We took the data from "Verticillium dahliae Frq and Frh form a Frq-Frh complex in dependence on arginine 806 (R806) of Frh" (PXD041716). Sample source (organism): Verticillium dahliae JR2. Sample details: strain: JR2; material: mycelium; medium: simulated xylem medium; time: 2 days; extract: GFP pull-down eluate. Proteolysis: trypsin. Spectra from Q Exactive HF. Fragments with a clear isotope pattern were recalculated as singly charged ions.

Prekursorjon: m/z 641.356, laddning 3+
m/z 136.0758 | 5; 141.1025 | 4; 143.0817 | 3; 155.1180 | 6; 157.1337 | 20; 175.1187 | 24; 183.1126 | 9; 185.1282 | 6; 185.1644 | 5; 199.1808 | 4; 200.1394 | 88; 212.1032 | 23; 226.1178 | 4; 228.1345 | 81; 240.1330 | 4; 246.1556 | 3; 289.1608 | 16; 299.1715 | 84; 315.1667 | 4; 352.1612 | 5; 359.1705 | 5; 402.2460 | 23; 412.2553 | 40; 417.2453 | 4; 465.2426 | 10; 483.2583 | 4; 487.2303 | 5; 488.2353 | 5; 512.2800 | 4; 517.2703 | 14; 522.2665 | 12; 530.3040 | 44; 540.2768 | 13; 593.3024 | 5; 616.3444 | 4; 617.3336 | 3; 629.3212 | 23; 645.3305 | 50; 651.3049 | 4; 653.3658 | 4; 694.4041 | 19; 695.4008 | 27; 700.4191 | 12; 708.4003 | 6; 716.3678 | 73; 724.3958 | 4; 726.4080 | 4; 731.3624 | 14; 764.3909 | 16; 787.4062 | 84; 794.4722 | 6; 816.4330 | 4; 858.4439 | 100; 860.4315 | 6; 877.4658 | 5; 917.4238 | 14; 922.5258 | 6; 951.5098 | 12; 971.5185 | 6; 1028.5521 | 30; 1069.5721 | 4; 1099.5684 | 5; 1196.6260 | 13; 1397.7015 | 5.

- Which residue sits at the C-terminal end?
  R, that is, arginine.

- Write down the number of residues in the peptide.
  It contains 20 residues.

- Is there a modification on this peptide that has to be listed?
  No, nothing to report.

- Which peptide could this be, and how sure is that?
  1. NIAIIGSGPAGLAAADQLNR | almost certain

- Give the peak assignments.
  internal-AA at 143.0817, internal-IA-28 at 157.1337, y1 at 175.1187, internal-IA at 185.1282, a2 at 200.1394, internal-GPA at 226.1178, b2 at 228.1345, y2 at 289.1608, b3 at 299.1715, internal-IGSG at 315.1667, y3 at 402.2460, b4 at 412.2553, y4 at 530.3040, y5 at 645.3305, b8-18 at 708.4003, y6 at 716.3678, b8 at 726.4080, y7 at 787.4062, y8 at 858.4439, b10-17 at 877.4658, y9 at 971.5185, y10 at 1028.5521, y11 at 1099.5684, y12 at 1196.6260, y15 at 1397.7015

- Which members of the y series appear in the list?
  y1, y2, y3, y4, y5, y6, y7, y8, y9, y10, y11, y12 and y15.

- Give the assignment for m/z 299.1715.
  The signal at m/z 299.1715 is annotated b3: the first 3 residues (NIA), charge 1+.